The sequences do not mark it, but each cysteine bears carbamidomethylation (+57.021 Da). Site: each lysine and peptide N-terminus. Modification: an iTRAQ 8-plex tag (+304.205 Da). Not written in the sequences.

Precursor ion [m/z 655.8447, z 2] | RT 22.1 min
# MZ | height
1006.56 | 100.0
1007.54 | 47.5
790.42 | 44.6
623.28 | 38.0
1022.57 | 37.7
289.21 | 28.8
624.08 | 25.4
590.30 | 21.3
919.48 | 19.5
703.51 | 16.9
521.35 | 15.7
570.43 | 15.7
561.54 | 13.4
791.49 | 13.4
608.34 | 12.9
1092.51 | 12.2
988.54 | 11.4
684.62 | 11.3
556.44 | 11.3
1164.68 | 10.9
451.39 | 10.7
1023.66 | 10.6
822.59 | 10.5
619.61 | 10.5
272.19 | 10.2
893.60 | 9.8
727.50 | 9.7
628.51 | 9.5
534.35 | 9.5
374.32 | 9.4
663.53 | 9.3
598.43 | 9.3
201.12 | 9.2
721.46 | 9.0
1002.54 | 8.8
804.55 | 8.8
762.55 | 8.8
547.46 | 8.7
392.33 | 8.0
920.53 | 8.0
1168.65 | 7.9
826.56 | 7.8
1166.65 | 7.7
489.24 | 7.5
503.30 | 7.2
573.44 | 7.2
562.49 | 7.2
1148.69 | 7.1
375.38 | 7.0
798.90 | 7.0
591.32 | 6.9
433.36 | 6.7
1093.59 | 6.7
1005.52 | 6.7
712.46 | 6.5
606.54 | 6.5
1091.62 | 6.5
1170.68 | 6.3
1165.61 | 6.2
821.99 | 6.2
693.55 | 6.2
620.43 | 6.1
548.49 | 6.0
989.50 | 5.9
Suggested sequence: SESLTAENR
Conf.: 99%
Elemental formula: C46[13C]7H91N16[15N]O21
Intensity explained: 38%
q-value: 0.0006
Protein: HECT and RLD domain containing E3 ubiquitin protein ligase family member 1 (Herc1, A0A0G2JTT6)
Protein positions: 1489-1497
Precursor neutral mass: 1309.675 Da
Stretches of unproven order: N8-R9
Annotation:
| m/z | ion |
|---|---|
| 272.19 | y2-NH3+ |
| 289.21 | y2+ |
| 392.33 | b1+ |
| 451.39 | y8-H2O++ |
| 489.24 | y4+ |
| 503.30 | b2-H2O+ |
| 521.35 | b2+ |
| 573.44 | y5-NH3+ |
| 590.30 | y5+ |
| 608.34 | b3+ |
| 703.51 | y6+ or b4-H2O+ |
| 721.46 | b4+ |
| 790.42 | y7+ |
| 791.49 | y7+ 13C |
| 804.55 | b5-H2O+ |
| 822.59 | b5+ |
| 893.60 | b6+ |
| 919.48 | y8+ |
| 920.53 | y8+ 13C |
| 1005.52 | b7-NH3+ |
| 1022.57 | b7+ |
| 1023.66 | b7+ 13C |

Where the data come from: The sample was taken from Rattus rattus. Sample conditions: material: INS-1E insulinoma cells; strain: INS-1E. The sample was digested using trypsin. Recorded with CID fragmentation (instrument: LTQ Orbitrap Velos). Fragments were measured at unit resolution, so match them within 0.5 m/z.